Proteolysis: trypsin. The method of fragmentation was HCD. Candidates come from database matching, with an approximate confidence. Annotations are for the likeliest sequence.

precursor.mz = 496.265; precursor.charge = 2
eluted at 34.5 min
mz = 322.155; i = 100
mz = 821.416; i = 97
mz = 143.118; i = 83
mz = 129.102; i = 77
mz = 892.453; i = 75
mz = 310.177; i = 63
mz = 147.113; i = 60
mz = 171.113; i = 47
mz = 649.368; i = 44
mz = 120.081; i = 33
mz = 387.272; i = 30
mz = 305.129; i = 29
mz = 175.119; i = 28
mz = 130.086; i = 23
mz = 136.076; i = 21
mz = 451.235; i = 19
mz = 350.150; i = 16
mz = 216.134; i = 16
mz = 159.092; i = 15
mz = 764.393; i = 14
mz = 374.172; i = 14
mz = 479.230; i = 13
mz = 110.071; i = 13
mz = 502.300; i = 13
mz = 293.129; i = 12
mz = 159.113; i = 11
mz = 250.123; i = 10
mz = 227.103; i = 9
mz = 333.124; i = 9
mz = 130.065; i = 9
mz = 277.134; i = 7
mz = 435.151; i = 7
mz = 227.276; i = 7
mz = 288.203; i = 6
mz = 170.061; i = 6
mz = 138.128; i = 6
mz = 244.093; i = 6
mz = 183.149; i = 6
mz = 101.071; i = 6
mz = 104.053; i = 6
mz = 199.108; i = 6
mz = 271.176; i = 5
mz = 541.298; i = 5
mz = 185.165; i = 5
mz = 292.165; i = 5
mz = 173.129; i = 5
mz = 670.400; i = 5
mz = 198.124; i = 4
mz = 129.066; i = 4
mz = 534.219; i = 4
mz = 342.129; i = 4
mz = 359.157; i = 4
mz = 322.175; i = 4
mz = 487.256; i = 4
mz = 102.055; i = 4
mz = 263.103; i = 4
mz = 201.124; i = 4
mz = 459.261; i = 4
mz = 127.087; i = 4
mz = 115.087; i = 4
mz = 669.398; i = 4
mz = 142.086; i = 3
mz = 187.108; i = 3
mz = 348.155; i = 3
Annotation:
175.12 y1
288.20 y2
387.27 y3
502.30 y4
649.37 y5
764.39 y6
821.42 y7
892.45 y8
171.11 b2
271.18 y2-NH3
143.12 a2
487.26 precursor-H2O^2
101.07 int AG-CO
129.07 int AG
244.09 int AGD
263.10 int DF
435.15 int GDFD
120.08 immonium F
Peptide: VAGDFDVLR - 0.99
Calculated monoisotopic mass: 990.5134 Da
Matched intensity: 43%
Cleavages seen: 8 of 8
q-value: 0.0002
Observed mass: 990.515 Da
Order taken from the database: none